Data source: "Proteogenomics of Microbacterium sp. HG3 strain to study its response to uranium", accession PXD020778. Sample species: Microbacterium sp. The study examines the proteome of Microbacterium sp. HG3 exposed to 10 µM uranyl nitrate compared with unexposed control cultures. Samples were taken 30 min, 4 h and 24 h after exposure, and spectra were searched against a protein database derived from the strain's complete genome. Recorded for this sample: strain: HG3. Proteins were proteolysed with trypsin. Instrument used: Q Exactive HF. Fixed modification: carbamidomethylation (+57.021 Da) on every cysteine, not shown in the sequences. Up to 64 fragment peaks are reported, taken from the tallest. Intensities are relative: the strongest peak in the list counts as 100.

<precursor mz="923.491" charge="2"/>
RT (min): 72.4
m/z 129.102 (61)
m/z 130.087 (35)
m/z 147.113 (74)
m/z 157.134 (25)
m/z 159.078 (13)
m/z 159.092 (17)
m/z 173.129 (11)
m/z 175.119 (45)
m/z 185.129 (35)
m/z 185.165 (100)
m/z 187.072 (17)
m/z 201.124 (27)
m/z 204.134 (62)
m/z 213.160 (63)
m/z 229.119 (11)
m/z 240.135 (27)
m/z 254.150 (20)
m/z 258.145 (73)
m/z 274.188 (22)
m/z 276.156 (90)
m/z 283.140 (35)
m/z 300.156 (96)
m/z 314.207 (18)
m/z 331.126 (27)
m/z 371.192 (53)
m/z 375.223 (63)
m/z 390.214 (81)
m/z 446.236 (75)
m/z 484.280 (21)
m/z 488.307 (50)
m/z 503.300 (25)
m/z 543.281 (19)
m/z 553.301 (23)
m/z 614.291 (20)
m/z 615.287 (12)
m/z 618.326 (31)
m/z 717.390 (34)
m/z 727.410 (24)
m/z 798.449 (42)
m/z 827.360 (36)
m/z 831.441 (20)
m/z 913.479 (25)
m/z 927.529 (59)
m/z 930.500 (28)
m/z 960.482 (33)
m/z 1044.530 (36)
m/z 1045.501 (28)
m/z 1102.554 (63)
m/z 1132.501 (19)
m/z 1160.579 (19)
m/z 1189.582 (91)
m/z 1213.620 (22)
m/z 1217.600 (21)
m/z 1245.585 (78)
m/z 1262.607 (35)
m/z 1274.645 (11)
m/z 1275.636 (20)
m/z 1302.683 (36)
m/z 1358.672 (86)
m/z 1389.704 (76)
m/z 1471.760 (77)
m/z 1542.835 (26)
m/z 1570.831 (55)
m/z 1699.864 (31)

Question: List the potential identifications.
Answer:
1. TGEGNRPDAFSLLLVEK	confident, 99%

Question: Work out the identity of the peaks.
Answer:
* 129.102 = y(1)-H2O
* 130.087 = y(1)-NH3
* 147.113 = y(1)
* 159.078 = b(2)
* 258.145 = y(2)-H2O
* 276.156 = y(2)
* 314.207 = internal SLL
* 375.223 = y(3)
* 488.307 = y(4)
* 614.291 = b(12)-H2O²⁺
* 615.287 = b(6)
* 827.360 = b(8)
* 1132.501 = b(11)
* 1245.585 = b(12)
* 1358.672 = b(13)
* 1471.760 = b(14)
* 1542.835 = a(15)
* 1570.831 = b(15)
* 1699.864 = b(16)
Likely co-fragmented peptide: MLNGLHDVTDGTVTVNGDPITGIPSSR/3 at m/z 922.80, with y(1) 175.119, y(4) 446.236, y(7) 717.390, y(9) 927.529, y(12) 1213.620